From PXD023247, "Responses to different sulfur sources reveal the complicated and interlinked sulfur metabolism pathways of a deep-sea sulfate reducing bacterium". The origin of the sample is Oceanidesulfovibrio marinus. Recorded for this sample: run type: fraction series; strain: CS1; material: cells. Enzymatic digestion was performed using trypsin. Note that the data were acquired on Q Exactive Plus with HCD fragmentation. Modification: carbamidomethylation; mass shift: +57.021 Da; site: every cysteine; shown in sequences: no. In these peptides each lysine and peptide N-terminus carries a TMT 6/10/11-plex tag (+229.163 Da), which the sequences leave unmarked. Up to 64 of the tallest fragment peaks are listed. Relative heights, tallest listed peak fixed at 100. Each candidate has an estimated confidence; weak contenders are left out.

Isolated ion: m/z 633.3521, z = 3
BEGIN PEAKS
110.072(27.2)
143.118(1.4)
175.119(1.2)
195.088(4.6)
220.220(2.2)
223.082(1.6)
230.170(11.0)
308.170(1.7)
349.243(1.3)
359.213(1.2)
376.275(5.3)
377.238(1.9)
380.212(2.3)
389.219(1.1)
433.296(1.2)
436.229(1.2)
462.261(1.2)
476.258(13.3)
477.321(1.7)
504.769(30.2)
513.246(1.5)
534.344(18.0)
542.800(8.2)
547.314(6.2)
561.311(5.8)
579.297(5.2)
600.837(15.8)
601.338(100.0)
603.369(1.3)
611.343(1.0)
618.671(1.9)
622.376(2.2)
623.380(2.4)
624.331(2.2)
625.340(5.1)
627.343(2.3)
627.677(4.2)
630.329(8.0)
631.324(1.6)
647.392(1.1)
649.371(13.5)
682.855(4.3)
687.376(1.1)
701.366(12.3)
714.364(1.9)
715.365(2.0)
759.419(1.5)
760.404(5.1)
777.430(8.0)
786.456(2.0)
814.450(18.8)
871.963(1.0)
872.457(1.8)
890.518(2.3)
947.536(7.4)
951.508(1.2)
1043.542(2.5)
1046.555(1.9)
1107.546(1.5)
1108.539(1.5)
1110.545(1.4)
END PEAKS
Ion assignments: Imm-H (110.072) | internal-HG (195.088) | intact tag (230.170) | internal-IHG (308.170) | b1 (359.213) | y1 (376.275) | y5-18^2 (380.212) | y5^2 (389.219) | internal-HGIQ (436.229) | b7^2 (476.258) | y2 (477.321) | b8^2 (504.769) | y3 (534.344) | y8^2 (542.800) | b9^2 (561.311) | b10^2 (625.340) | precursor-18^3 (627.343) | precursor-17^3 (627.677) | b4 (630.329) | y4 (649.371) | b11^2 (682.855) | b5 (701.366) | y5-18 (759.419) | y5-17 (760.404) | y5 (777.430) | a6 (786.456) | b6 (814.450) | y6 (890.518) | y7 (947.536) | b7 (951.508)
Suggested sequence: EVGDAIHGIQN[Deamidated]GTK [99%]
Theoretical neutral mass: 1897.0311 Da; Mass error: +1.8 ppm; Share of listed intensity explained: 57%; Backbone bonds with an ion: 11 of 13; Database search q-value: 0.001; Measured neutral mass: 1897.034 Da